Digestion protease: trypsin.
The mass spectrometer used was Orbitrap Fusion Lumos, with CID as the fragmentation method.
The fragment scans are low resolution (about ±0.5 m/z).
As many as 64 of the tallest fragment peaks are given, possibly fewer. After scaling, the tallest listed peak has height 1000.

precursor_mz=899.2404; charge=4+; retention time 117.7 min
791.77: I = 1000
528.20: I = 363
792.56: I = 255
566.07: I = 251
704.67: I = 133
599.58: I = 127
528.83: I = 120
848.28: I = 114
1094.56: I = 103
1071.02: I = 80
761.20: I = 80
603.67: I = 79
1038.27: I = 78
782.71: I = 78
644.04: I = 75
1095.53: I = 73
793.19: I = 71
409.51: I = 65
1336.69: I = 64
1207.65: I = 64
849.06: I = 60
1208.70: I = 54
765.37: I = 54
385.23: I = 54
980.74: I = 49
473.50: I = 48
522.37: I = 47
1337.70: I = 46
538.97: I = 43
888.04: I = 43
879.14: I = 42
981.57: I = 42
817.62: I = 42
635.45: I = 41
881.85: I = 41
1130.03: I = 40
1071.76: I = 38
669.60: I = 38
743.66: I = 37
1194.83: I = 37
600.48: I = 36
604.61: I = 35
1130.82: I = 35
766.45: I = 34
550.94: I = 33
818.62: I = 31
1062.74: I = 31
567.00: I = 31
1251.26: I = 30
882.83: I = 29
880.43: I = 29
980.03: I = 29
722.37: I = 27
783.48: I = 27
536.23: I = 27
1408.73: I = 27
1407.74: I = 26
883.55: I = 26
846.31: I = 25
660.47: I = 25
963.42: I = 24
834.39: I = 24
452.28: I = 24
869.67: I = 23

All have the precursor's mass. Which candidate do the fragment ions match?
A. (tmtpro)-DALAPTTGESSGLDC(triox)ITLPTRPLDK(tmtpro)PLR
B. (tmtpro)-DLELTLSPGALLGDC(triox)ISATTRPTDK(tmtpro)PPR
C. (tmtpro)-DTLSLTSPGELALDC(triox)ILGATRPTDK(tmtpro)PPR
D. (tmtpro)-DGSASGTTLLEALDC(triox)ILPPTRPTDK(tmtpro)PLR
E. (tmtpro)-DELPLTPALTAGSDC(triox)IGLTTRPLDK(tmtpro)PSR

D, i.e. (tmtpro)-DGSASGTTLLEALDC(triox)ILPPTRPTDK(tmtpro)PLR.

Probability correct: 85%
Peak identities: 791.77 [y11++] | 566.07 [y7++] | 704.67 [b12++] | 848.28 [y12++] | 1094.56 [b9] | 1071.02 [b25+++] | 761.20 [b13++ or b6-H2O] | 1095.53 [b9 isotope] | 1336.69 [b11] | 1207.65 [b10] | 1208.70 [b10 isotope] | 385.23 [y3] | 1337.70 [b11 isotope] | 817.62 [y4] | 635.45 [b4] | 880.43 [b7] | 980.03 [y14++] | 722.37 [b5] | 536.23 [a3] | 1407.74 [b12] | 963.42 [b8-H2O]